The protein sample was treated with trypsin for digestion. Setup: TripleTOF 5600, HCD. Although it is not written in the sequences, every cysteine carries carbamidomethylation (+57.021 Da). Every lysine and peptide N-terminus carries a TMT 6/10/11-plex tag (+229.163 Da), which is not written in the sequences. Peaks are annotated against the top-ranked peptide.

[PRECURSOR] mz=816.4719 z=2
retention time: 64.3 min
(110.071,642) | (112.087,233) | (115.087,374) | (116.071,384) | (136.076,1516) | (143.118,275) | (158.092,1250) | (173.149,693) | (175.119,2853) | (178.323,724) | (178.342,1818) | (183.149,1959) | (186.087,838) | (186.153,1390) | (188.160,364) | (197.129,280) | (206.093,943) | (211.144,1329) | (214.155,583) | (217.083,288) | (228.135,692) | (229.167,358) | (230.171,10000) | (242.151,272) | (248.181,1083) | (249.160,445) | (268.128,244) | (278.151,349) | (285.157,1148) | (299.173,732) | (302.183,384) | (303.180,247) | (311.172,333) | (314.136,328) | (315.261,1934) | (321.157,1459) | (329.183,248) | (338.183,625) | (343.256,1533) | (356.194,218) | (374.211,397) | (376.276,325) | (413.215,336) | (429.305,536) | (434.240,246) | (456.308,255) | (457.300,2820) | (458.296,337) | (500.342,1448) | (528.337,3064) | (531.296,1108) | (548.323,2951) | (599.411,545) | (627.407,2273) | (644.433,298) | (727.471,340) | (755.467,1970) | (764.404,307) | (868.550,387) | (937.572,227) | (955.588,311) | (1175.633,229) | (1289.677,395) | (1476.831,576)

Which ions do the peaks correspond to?
- 230.171: whole tag
- 528.337: b(3)+
- 548.323: y(4)+
- 175.119: y(1)+
- 457.300: b(2)+
- 627.407: b(4)+
- 755.467: b(5)+
- 183.149: internal PL-CO
- 315.261: a(1)+
- 343.256: b(1)+
- 136.076: Imm-Y
- 321.157: y(2)-NH3+
- 500.342: a(3)+
- 211.144: internal PL
- 158.092: y(1)-NH3+
- 285.157: internal NAV
- 531.296: y(4)-NH3+
- 186.087: internal NA
- 299.173: internal AVQ
- 228.135: internal VQ
- 338.183: y(2)+
- 214.155: internal QI-CO
- 599.411: a(4)+
- 429.305: a(2)+
- 374.211: internal PLY
- 1289.677: y(11)+
- 868.550: b(6)+
- 727.471: a(5)+
- 413.215: internal NAVQ
- 311.172: internal QIS-H2O
- 314.136: internal SEP
- 955.588: b(7)+
- 764.404: y(6)+
- 217.083: internal SE
- 242.151: internal QI
- 329.183: internal QIS
- 434.240: y(3)-NH3+
- 112.087: Imm-R-NH3
- 1175.633: y(10)+
- 937.572: b(7)-H2O+

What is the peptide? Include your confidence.
INAVQISEPLYR, 0.99

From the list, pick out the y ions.
y1, y2, y4, y6, y10 and y11.

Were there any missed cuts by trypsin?
Zero.

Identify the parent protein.
Nebulin (NEB, P20929), residues 4414 to 4425.